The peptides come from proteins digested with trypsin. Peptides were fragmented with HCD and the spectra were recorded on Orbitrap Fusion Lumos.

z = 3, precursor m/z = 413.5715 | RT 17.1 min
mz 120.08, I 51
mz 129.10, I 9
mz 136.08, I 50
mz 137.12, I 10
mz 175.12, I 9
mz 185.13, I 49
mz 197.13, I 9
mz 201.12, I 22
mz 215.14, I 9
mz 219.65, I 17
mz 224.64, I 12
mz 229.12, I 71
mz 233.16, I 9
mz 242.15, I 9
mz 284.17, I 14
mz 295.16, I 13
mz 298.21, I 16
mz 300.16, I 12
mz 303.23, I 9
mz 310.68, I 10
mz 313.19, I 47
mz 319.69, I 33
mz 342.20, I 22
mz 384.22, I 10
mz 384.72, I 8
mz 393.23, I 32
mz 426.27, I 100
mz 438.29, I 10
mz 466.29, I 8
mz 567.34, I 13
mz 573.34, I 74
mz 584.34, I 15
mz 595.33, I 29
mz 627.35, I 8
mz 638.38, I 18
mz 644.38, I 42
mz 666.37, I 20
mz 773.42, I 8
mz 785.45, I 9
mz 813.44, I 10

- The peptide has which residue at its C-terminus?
  Arginine, symbol R.

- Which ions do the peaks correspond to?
  y1 +R(+10.01) (185.13) | y2 +Q (313.19) | y3 +L (426.27) | y4 +F (573.34) | y5 +A (644.38) | y6 +E (773.42) | b2 +R(+10.01)K(+8.01) (303.23) | b3 +Y (466.29) | b4 +E (595.33) | b5 +A (666.37) | b6 +F (813.44) | y5-NH3 (627.35) | b3-H2O(2+) (224.64) | a3 (438.29) | a4 (567.34) | a5 (638.38) | a6 (785.45) | internal LQ (242.15) | Imm-F (120.08) | Imm-Y (136.08)

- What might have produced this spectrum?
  {"R(+10.01)K(+8.01)YEAFLQR(+10.01)": "very high, 99%"}

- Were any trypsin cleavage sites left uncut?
  The peptide contains none.

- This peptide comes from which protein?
  Unconventional myosin-Ic (MYO1C, O00159), residues 666 to 674.

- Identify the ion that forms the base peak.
  The peak at m/z 426.27 comes from y3, that is, the last 3 residues (LQR), charge 1+.

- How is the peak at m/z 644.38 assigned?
  At m/z 644.38: y5, corresponding to the last 5 residues (AFLQR), charge 1+.